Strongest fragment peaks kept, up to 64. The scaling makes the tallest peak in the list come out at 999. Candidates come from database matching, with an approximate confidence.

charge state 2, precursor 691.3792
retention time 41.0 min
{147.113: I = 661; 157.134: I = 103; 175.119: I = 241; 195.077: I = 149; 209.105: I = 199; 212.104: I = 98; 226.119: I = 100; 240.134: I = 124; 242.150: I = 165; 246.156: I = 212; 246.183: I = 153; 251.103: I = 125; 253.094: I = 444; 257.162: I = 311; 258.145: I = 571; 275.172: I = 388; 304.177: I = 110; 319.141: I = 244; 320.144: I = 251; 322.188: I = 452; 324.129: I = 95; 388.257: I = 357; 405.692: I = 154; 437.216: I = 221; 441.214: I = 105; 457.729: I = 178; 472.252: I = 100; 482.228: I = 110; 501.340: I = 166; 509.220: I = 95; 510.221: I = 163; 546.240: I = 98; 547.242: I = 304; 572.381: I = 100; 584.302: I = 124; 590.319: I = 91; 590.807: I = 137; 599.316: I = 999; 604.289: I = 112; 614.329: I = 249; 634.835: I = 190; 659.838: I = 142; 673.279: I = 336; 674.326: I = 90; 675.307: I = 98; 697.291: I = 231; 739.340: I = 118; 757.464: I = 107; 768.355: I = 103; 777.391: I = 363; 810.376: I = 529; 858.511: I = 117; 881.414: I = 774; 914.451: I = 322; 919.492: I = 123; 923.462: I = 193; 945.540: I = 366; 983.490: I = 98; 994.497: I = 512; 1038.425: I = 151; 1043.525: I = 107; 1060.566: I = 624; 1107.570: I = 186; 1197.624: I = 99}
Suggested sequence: LAHDSTNAALLQK (prob. 99%)
Precursor error: +5.6 ppm | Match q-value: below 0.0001 | Neutral mass: 1380.744 Da | Order not fixed by the main ion series: none
Annotation:
147.113  y1
275.172  y2
388.257  y3
501.340  y4
572.381  y5
757.464  y7
858.511  y8
945.540  y9
1060.566  y10
1197.624  y11
599.316  y11 2+
634.835  y12 2+
322.188  b3
437.216  b4
739.340  b7
810.376  b8
405.692  b8 2+
881.414  b9
441.214  b9 2+
994.497  b10
257.162  y2-H2O
258.145  y2-NH3
590.807  y11-NH3 2+
304.177  b3-H2O
157.134  a2
209.105  internal-AH
242.150  internal-LQ
253.094  internal-HD
324.129  internal-AHD

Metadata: This one is from Bombyx mori. Experimental condition: material: whole animal; time: pupa, day 3 post-pupation; stage: pupa. Protease: trypsin. Run on Orbitrap Exploris 480, fragmented with HCD.